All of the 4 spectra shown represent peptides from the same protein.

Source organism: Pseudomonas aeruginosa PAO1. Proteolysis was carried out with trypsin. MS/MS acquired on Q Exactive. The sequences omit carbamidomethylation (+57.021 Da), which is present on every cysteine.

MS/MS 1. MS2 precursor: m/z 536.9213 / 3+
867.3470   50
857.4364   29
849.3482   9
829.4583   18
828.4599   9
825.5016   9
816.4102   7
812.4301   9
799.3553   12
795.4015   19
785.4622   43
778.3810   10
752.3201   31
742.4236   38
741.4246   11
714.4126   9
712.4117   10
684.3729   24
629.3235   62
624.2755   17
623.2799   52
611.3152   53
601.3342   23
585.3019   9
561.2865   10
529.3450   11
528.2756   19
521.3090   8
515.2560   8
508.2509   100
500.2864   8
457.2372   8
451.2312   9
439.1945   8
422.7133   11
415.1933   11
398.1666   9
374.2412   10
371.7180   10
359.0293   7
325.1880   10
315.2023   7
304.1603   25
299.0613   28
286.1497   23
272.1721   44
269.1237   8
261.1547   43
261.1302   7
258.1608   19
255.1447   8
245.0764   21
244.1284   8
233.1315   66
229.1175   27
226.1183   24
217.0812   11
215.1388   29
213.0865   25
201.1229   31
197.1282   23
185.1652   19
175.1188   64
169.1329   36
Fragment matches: 175.1188 = y1 | 304.1603 = y2 | 451.2312 = y3 | 226.1183 = y3(2+) | 508.2509 = y4 | 623.2799 = y5 | 752.3201 = y6 | 867.3470 = y7 | 286.1497 = b2 | 415.1933 = b3 | 528.2756 = b4 | 629.3235 = b5 | 857.4364 = b7 | 269.1237 = b2-NH3 | 398.1666 = b3-NH3 | 611.3152 = b5-H2O | 601.3342 = a5 | 197.1282 = int LT-H2O | 201.1229 = int ID-CO | 215.1388 = int LT | 217.0812 = int DE-CO | 229.1175 = int ID | 245.0764 = int DE
Leading candidate: ERELTIDEDGFER
Conf.: very high

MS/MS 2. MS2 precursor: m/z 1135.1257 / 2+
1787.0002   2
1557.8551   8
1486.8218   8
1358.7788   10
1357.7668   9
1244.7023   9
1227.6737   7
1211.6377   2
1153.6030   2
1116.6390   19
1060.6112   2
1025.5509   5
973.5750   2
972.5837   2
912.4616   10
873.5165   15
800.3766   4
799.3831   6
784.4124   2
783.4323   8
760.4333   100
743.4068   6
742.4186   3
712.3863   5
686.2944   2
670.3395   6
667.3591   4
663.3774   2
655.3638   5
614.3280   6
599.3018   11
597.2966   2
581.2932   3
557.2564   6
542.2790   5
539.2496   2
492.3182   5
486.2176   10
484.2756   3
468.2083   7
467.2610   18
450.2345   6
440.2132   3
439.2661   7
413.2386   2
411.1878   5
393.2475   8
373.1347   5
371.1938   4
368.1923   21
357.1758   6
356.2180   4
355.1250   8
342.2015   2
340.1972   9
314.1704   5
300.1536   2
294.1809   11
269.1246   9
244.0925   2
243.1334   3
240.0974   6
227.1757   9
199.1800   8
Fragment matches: 294.1809 = y2 | 393.2475 = y3 | 492.3182 = y4 | 663.3774 = y6 | 760.4333 = y7 | 873.5165 = y8 | 972.5837 = y9 | 1116.6390 = y11 | 1244.7023 = y12 | 1357.7668 = y13 | 1486.8218 = y14 | 1557.8551 = y15 | 227.1757 = b2 | 356.2180 = b3 | 484.2756 = b4 | 599.3018 = b5 | 712.3863 = b6 | 783.4323 = b7 | 912.4616 = b8 | 1025.5509 = b9 | 1153.6030 = b10 | 743.4068 = y7-NH3 | 1227.6737 = y12-NH3 | 614.3280 = y12-NH3(2+) | 581.2932 = b5-H2O | 199.1800 = a2 | 243.1334 = int LE | 244.0925 = int QD | 269.1246 = int PGN | 300.1536 = int DLA | 314.1704 = int LAE | 355.1250 = int EQD-H2O | 357.1758 = int QDL | 368.1923 = int PGNV | 371.1938 = int LEQ | 373.1347 = int EQD | 467.2610 = int PGNVV | 486.2176 = int LEQD | 1358.7788 = y13 isotope
Leading candidate: ILEQDLAELQGSVIPGNVVFK
Conf.: very high

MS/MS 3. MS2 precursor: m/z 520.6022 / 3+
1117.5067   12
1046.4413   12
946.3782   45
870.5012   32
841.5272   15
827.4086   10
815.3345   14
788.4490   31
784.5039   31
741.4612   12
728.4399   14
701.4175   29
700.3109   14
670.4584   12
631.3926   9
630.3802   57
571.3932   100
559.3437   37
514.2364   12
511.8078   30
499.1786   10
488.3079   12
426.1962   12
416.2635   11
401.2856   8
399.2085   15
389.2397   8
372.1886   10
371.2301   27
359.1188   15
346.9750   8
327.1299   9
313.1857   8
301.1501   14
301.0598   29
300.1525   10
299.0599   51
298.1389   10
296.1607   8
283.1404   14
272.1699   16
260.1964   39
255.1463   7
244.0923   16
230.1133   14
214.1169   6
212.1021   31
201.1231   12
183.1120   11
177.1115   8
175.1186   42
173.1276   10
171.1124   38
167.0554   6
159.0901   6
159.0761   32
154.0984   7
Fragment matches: 260.1964 = y2 | 389.2397 = y3 | 488.3079 = y4 | 559.3437 = y5 | 630.3802 = y6 | 701.4175 = y7 | 788.4490 = y8 | 230.1133 = b3 | 301.1501 = b4 | 372.1886 = b5 | 371.2301 = y3-H2O | 212.1021 = b3-H2O | 283.1404 = b4-H2O | 214.1169 = int AAA | 244.0923 = int AGD | 300.1525 = int AVE | 313.1857 = int AAAV | 359.1188 = int AGDD
Leading candidate: AASAAGDDLSAAAVEIK
Conf.: very high
Likely co-fragmented peptide: AGENVGILLR, 2+, precursor 521.31. Ions: 175.1186 = y1 | 401.2856 = y3 | 571.3932 = y5 | 670.4584 = y6 | 784.5039 = y7

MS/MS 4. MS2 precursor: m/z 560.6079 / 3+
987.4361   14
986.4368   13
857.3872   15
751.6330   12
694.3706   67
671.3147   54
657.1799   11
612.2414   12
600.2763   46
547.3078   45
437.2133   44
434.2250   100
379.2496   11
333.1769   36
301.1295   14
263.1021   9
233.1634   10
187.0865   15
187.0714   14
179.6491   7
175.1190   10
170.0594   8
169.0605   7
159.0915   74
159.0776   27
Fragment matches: 333.1769 = y3 | 434.2250 = y4 | 547.3078 = y5 | 694.3706 = y6 | 187.0714 = b2 | 437.2133 = b4 | 600.2763 = b5 | 671.3147 = b6 | 857.3872 = b7 | 986.4368 = b8 | 169.0605 = b2-H2O | 159.0776 = a2 | 301.1295 = int HY | 159.0915 = W immonium | 987.4361 = b8 isotope
Leading candidate: DAIHYAWEFLTGEK
Conf.: very high

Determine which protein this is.
Alanine--tRNA ligase (alaS, Q9I553).

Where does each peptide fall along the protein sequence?
DAIHYAWEFLTGEK (104-117), ILEQDLAELQGSVIPGNVVFK (375-395), ERELTIDEDGFER (413-425), AASAAGDDLSAAAVEIK (752-768).

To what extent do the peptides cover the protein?
The peptides include 65 of the 874 residues of the protein (7%).